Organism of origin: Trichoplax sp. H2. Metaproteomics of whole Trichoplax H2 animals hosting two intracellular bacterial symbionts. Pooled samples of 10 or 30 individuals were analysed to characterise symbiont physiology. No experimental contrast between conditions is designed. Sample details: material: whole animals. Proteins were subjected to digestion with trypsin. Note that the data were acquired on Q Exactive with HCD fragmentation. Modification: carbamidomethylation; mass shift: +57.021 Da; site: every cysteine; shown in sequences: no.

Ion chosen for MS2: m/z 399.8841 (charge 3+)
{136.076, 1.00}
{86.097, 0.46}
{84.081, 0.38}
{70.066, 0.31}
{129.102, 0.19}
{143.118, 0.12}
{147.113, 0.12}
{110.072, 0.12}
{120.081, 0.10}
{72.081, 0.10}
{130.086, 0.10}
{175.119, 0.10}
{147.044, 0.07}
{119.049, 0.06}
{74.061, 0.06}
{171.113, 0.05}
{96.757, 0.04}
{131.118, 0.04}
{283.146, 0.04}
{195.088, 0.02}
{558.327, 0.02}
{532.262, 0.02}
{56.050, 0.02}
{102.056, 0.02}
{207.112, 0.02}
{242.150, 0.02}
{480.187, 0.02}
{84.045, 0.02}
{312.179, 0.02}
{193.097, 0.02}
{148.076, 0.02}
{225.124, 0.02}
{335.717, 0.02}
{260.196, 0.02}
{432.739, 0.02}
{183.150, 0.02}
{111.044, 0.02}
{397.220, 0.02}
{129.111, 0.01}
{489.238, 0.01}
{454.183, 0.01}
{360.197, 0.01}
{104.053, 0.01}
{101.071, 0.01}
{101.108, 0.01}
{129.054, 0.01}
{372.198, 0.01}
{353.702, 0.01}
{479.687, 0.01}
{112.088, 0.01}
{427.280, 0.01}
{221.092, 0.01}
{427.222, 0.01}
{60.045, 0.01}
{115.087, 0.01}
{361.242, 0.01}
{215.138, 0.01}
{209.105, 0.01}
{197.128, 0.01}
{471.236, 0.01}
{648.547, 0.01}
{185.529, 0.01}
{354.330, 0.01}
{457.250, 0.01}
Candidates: {"YGLASHAHTIK": "firm"}
Error: +0.2 ppm
Explained intensity: 67%
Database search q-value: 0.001
Neutral mass: 1196.630 Da
Order not fixed by the main ion series: Y1-G2, H6-H8
Marked peaks: {"y(1) +K": 147.113, "y(1) 2+": 74.061, "y(2) +I": 260.196, "y(3) +T": 361.242, "y(6) 2+ +HAH": 353.702, "y(7) 2+ +S": 397.220, "y(8) 2+ +A": 432.739, "b(2) +YG": 221.092, "y(1)-H2O": 129.102, "y(1)-NH3": 130.086, "a(2)": 193.097, "internal GL-CO": 143.118, "internal GL": 171.113, "internal TI-H2O": 197.128, "internal HA": 209.105, "internal TI": 215.138, "internal GLA": 242.150, "S immonium": 60.045, "K-NH3 immonium": 84.081, "L/I immonium": 86.097, "K immonium": 101.108, "H immonium": 110.072, "Y immonium": 136.076}